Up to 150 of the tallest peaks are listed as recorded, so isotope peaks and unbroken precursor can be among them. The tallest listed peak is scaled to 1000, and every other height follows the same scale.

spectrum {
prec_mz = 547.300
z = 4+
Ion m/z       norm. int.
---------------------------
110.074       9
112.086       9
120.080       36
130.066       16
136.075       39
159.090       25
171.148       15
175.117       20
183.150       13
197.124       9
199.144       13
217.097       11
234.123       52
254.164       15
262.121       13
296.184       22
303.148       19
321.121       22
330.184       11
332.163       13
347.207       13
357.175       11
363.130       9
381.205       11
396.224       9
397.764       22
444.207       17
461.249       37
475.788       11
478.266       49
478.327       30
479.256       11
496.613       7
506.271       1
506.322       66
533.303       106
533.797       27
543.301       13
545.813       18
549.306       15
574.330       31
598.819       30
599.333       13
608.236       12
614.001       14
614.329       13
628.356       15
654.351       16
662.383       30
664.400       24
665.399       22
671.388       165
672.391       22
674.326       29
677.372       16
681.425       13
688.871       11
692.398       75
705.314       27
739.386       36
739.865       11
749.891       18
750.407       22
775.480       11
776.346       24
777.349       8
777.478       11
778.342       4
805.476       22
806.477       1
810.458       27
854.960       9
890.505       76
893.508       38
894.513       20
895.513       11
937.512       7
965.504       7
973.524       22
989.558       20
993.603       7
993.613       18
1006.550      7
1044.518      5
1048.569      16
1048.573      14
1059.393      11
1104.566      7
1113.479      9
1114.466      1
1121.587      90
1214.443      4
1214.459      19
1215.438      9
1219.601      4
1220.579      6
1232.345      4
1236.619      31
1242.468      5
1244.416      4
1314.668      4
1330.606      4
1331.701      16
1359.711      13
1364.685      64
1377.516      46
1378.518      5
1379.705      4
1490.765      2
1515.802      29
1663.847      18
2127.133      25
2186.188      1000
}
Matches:
1) RRPLWLQDMYRPLNATR (99%)
PTMs: none | Chemical formula: C97H156N32O24S | Theoretical neutral mass: 2185.1691 Da | Backbone bonds with an ion: 14 of 16
Peak identities: y1+ 175.117 | y3+ 347.207 | y4+ 461.249 | y5+ 574.330 | y6+ 671.388 | y9+ 1121.587 | y10+ 1236.619 | y11+ 1364.685 | y12++ 739.386 | y13+ 1663.847 | y15++ 937.512 | y16+++ 677.372 | b7++ 475.788 | b8++ 533.303 | b9++ 598.819 | b10+ 1359.711 | b11+ 1515.802 | b14+++ 614.001 | b16++ 1006.550 | y3-NH3+ 330.184 | y6-NH3+ 654.351 | y7-NH3+ 810.458 | y8-NH3+ 973.524 | y9-NH3+ 1104.566 | y10-NH3+ 1219.601 | y11-NH3++ 674.326 | b2-NH3+ 296.184 | b3-NH3++ 197.124 | b4-NH3+ 506.322 | b5-NH3+ 692.398 | b6-NH3+ 805.476 | b8-NH3+ 1048.569 | b11-NH3++ 749.891 | b13-NH3++ 854.960 | parent+ 2186.188 | internal-LQD 357.175 | internal-PLNA 396.224 | imm. R-NH3 112.086 | imm. Y 136.075 | imm. W 159.090 | y6+ isotope 672.391 | b6-NH3+ isotope 806.477

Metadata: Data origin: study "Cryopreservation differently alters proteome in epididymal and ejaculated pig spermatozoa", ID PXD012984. The sample comes from Sus scrofa domesticus. Recorded for this sample: material: spermatozoa. Enzymatic digestion was performed using trypsin. Data were collected on TripleTOF 5600.